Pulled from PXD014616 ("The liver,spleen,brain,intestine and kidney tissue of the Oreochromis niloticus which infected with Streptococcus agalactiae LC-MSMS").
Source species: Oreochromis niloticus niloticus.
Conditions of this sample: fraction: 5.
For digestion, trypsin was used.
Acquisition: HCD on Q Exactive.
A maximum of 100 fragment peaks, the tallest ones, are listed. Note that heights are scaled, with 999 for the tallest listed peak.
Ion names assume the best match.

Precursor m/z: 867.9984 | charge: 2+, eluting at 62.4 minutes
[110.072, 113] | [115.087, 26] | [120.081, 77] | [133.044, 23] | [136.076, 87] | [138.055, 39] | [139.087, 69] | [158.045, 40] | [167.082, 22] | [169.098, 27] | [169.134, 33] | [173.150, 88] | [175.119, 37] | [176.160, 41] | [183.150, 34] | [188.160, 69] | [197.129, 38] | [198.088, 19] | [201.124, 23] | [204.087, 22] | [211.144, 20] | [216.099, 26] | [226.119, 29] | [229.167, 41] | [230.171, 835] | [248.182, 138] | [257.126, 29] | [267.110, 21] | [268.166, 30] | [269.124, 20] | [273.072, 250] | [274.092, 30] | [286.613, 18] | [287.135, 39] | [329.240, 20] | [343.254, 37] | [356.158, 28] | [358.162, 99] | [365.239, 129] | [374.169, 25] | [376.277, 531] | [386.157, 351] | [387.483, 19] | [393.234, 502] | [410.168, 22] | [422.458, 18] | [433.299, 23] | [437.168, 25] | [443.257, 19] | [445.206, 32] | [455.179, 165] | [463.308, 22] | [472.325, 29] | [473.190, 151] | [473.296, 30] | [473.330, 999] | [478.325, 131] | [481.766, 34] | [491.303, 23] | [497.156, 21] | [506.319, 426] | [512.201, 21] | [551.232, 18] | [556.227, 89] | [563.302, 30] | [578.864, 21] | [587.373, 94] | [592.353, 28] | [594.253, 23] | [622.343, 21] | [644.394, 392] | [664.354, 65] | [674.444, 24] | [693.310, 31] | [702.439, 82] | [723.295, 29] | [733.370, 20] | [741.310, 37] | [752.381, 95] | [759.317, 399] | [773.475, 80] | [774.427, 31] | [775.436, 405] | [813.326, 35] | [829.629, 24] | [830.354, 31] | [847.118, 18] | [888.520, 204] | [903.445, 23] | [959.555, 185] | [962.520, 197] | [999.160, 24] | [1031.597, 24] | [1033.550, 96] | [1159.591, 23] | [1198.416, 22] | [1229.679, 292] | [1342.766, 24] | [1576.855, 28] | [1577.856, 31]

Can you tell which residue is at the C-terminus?
Lysine, symbol K.

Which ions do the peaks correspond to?
230.17: tag ion | 376.28: y1 | 393.23: b1 | 506.32: b2 | 1229.68: y9 | 962.52: y6 | 478.33: a2 | 365.24: a1 | 1033.55: y7 | 752.38: y4 | 136.08: immonium Y | 702.44: b4 | 773.48: b5 | 481.77: y6^2 | 473.30: y2-18 | 268.17: int. PVA | 592.35: y3 | 674.44: a4 | 1342.77: y10 | 491.30: y2 | 133.04: immonium C(cam)

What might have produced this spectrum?
[TMT6plex]-YIPVAPIC[Carbamidomethyl]TDK[TMT6plex]
Reliability: secure, 99%

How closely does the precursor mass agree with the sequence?
Calculated m/z 867.9969 implies an error of +1.8 ppm.